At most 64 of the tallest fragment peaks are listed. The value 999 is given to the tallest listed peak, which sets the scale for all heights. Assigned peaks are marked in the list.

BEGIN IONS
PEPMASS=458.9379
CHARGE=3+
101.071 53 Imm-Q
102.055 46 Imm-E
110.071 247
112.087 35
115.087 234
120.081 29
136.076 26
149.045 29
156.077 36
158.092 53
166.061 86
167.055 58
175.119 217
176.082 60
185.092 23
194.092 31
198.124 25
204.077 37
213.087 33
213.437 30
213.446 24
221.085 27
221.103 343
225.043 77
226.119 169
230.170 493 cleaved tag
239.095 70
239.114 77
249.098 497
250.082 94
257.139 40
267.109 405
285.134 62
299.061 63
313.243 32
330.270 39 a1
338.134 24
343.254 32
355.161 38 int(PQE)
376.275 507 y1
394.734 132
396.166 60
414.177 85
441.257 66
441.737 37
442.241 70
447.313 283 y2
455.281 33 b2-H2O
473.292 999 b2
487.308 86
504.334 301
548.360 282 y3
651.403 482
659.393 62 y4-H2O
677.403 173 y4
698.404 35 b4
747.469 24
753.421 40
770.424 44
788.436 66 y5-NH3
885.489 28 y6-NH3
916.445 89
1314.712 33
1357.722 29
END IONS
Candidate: K(tmt)DPQETAK(tmt)
Confidence: moderate, 65%
Next best: (tmt)-KDPQETAK(tmt) - very weak, 30%
From protein: Major vault protein (MVP, Q14764); Protein positions: 553-560; Neutral mass: 1373.792 Da

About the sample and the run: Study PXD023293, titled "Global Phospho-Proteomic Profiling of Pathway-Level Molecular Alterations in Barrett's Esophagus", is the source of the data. Organism of origin: Homo sapiens. Conditions of this sample: material: esophageal biopsy; multiplexed: Barrett's esophagus, paired adjacent normal and non-Barrett's control biopsies. Enzyme used for proteolysis: trypsin. Mass spectrometer: Q Exactive HF-X. The software merged each recognised isotope cluster into one peak at charge 1.